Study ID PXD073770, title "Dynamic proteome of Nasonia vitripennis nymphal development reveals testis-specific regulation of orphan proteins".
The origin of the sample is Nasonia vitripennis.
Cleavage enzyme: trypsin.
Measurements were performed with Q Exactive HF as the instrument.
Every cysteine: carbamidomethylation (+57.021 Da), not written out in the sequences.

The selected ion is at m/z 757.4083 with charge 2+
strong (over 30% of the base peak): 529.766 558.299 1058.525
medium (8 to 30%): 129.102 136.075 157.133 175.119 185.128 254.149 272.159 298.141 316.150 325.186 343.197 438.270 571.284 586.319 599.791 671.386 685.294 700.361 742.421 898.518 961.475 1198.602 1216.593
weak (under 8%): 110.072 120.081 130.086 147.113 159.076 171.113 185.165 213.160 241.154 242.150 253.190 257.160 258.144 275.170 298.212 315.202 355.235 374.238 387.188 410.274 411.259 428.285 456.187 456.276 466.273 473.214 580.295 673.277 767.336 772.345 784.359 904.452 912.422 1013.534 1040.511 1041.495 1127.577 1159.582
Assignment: LAIGTPGGFNPDVQK
Match confidence: 90%
Not ruled out: none
Modified residues: none
Chemical formula: C68H108N18O21
Precursor error: +5.5 ppm
From protein: Ubiquitin carboxyl-terminal hydrolase (100122689, A0A7M7TC85)
Organism: Nasonia vitripennis
Measured neutral mass: 1512.802 Da
Residues the ladder does not order: L1-A2, G8-F9, P11-D12
Assigned peaks:
m/z 147.113: y1
m/z 275.170: y2
m/z 374.238: y3
m/z 586.319: y5
m/z 700.361: y6
m/z 904.452: y8
m/z 961.475: y9
m/z 1058.525: y10
m/z 529.766: y10(2+)
m/z 1159.582: y11
m/z 580.295: y11(2+)
m/z 1216.593: y12
m/z 185.128: b2
m/z 298.212: b3
m/z 355.235: b4
m/z 456.276: b5
m/z 129.102: y1-H2O
m/z 130.086: y1-NH3
m/z 257.160: y2-H2O
m/z 258.144: y2-NH3
m/z 1040.511: y10-H2O
m/z 1041.495: y10-NH3
m/z 571.284: y11-H2O(2+)
m/z 599.791: y12-H2O(2+)
m/z 438.270: b5-H2O
m/z 157.133: a2
m/z 428.285: a5
m/z 159.076: int GT
m/z 171.113: int IG
m/z 242.150: int AIG
m/z 254.149: int IGT-H2O
m/z 272.159: int IGT
m/z 343.197: int AIGT
m/z 473.214: int PGGFN
m/z 120.081: Imm-F